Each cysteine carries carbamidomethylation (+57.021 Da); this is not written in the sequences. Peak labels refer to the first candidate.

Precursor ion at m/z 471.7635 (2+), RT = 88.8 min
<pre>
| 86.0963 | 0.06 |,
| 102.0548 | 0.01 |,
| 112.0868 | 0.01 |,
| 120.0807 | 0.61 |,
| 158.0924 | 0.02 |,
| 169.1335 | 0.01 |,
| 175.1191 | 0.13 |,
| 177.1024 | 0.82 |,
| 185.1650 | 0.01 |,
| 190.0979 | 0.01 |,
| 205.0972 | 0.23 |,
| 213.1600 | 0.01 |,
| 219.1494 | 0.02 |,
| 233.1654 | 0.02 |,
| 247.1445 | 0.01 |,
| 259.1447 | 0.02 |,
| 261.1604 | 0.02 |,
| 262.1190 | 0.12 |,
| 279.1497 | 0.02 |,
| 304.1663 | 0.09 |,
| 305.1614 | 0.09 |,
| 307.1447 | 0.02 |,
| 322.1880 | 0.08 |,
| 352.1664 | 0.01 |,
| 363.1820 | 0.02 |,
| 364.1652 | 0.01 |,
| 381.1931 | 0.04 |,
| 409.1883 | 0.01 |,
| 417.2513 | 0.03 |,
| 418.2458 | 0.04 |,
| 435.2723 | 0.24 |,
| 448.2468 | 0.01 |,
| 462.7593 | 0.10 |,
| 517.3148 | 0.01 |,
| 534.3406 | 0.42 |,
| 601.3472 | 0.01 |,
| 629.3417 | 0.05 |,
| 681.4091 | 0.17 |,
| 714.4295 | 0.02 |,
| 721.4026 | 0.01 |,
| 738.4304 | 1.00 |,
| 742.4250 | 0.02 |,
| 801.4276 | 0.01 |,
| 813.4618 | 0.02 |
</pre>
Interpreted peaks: 86.0963 imm L/I; 112.0868 imm R-NH3; 120.0807 imm F; 158.0924 y1-NH3; 175.1191 y1; 177.1024 a2; 185.1650 int(VI-CO); 205.0972 b2; 213.1600 int(VI); 219.1494 int(FV-CO); 233.1654 int(IF-CO); 247.1445 int(FV); 261.1604 int(IF); 262.1190 b3; 304.1663 int(GFV); 305.1614 y2-NH3; 322.1880 y2; 352.1664 int(FGF); 381.1931 a4; 409.1883 b4; 417.2513 int(GFVI); 418.2458 y3-NH3; 435.2723 y3; 462.7593 prec-H2O 2+; 517.3148 y4-NH3; 534.3406 y4; 681.4091 y5; 721.4026 y6-NH3; 738.4304 y6
Peptide call: GFGFVIFR, 99%
Explained intensity: 94%
Protein: RNA recognition motif-containing protein (TGME49_264610, S8EZL6)
Residues: 258-265
Protein's organism: Toxoplasma gondii
Stretches of unproven order: G1-F2

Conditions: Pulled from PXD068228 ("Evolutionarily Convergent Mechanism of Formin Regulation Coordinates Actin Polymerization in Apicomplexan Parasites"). Species sampled: Toxoplasma gondii ME49. Conditions of this sample: strain: ME49; extract: in-gel tryptic digest. The protease here was trypsin. The instrument in this experiment was Orbitrap Eclipse.